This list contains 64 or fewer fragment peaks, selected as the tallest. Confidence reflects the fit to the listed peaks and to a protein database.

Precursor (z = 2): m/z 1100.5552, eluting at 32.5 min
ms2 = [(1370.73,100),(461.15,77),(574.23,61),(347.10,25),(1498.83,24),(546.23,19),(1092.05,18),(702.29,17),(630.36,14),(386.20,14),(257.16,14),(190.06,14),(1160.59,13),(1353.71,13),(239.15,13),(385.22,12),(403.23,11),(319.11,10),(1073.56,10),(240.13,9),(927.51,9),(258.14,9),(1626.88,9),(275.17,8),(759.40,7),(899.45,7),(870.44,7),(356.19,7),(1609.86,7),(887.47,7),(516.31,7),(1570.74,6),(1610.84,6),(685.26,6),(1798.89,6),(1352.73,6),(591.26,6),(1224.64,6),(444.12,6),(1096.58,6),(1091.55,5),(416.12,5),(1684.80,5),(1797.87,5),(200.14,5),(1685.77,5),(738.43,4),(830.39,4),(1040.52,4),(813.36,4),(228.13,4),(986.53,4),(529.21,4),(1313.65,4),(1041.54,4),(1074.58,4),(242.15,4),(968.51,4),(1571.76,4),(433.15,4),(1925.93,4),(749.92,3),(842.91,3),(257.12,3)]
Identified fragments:
- y2 +QK, 275.17
- y3 +Q, 403.23
- y4 +I, 516.31
- y5 +N, 630.36
- y6 +E, 759.40
- y7 +Q, 887.47
- y8 +V, 986.53
- y9 +S, 1073.56
- y10 +S, 1160.59
- y12 +PL, 1370.73
- y13 +K, 1498.83
- y13(2+), 749.92
- y14 +Q, 1626.88
- y16(2+) +NI, 927.51
- b2 +[+57.0215]-C[+57.0215]E, 347.10
- b3 +N, 461.15
- b4 +I, 574.23
- b5 +Q, 702.29
- b6 +K, 830.39
- b8 +PL, 1040.52
- b11 +SSV, 1313.65
- b13 +QE, 1570.74
- b14 +N, 1684.80
- b14(2+), 842.91
- b15 +I, 1797.87
- b15(2+), 899.45
- b16 +Q, 1925.93
- y2-H2O, 257.16
- y2-NH3, 258.14
- y3-H2O, 385.22
- y3-NH3, 386.20
- y7-NH3, 870.44
- y8-H2O, 968.51
- y12-H2O, 1352.73
- y12-NH3, 1353.71
- y14-NH3, 1609.86
- b3-NH3, 444.12
- b5-NH3, 685.26
- b6-NH3, 813.36
- a1, 190.06
- a2, 319.11
- a3, 433.15
- a4, 546.23
- prec-H2O(2+), 1091.55
- prec-NH3(2+), 1092.05
- internal NI-CO, 200.14
- internal NI, 228.13
- internal IQ, 242.15
- internal QQ, 257.12
- internal NIQ, 356.19
- b15 iso1, 1798.89
Best hit: [+57.0215]-C[+57.0215]ENIQKPLSSVQENIQQK
ID confidence: 0.40
Other candidates: C[+57.0215]E[+57.0215]NIQKPLSSVQENIQQK (0.35)
Neutral mass: 2199.096 Da

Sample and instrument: The sample analysed here came from Homo sapiens. Recorded for this sample: strain: HepG2; material: cells; genotype: overexpression of Flag/SBP-tagged PHF2; extract: anti-Flag affinity pull-down; treatment: bait: Flag/SBP-PHF2. Protein cleavage by trypsin. The spectra come from Q Exactive, and fragmentation was by HCD.